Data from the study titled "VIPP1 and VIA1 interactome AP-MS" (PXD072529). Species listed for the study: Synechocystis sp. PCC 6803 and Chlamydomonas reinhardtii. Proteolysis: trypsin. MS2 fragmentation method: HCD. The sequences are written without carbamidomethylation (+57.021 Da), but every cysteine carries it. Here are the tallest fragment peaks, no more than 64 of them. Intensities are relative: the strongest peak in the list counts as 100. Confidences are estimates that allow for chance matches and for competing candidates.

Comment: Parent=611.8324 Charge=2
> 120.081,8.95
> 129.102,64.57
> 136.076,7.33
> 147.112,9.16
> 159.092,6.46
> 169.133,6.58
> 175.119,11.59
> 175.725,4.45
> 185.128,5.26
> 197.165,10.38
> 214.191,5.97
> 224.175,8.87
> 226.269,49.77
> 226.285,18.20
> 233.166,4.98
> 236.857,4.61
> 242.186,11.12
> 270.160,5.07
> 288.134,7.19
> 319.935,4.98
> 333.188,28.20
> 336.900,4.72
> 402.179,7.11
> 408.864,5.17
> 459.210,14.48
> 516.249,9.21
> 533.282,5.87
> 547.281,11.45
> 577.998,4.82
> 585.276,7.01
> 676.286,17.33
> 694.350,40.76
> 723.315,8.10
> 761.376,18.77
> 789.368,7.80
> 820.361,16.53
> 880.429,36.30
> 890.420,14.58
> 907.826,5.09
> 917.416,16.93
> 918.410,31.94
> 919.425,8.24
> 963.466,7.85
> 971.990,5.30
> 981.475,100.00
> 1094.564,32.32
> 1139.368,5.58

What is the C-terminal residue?
R (arginine).

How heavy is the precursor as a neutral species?
Taking the proton mass 1.00728 off the m/z and then multiplying by 2 gives 1221.650 Da.

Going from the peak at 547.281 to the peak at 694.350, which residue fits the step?
Taking the difference yields 147.069, in agreement with phenylalanine (F), residue mass 147.068.

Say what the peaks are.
[(981.48, "y8"), (694.35, "y6"), (880.43, "y7"), (1094.56, "y9"), (333.19, "y3"), (175.12, "y1"), (547.28, "y5"), (242.19, "b2"), (120.08, "Imm-F"), (224.18, "b2-18"), (963.47, "y8-18"), (288.13, "int(TW)"), (159.09, "Imm-W"), (214.19, "a2")]

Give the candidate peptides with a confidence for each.
1. KLTWFVDTGR (confident, 99%)